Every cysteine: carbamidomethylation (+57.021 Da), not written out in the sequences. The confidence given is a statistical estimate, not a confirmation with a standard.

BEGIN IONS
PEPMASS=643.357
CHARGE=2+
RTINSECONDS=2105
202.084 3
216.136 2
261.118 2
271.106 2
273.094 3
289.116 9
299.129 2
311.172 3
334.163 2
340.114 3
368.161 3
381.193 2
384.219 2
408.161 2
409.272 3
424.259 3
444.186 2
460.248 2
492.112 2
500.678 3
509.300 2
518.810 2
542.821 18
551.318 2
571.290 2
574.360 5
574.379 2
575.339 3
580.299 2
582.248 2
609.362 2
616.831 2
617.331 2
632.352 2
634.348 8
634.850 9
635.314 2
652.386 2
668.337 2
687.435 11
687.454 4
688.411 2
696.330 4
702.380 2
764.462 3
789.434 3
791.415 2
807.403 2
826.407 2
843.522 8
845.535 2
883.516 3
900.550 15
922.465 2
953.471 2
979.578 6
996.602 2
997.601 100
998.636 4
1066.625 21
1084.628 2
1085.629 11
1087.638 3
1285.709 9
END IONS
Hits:
* SNSPGGVINLISK | toss-up, 50%
* SNSPGGVINLLSK | toss-up, 50%
Observed mass: 1284.699 Da
Fragment ions (best match): 202.084 b2; 216.136 y2-H2O; 261.118 a3; 271.106 b3-H2O; 289.116 b3; 311.172 int. PGGV; 368.161 b4-H2O; 542.821 y11++; 574.360 y5; 582.248 b7-NH3; 634.348 p-H2O++; 634.850 p-NH3++; 687.435 y6; 826.407 b9; 843.522 y8; 883.516 y9-NH3; 900.550 y9; 922.465 b10-NH3; 979.578 y10-H2O; 997.601 y10; 1066.625 y11-H2O; 1084.628 y11; 1285.709 p

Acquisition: The sample analysed here came from Caulobacter vibrioides NA1000. The protease here was trypsin. The measurements were made on timsTOF Pro.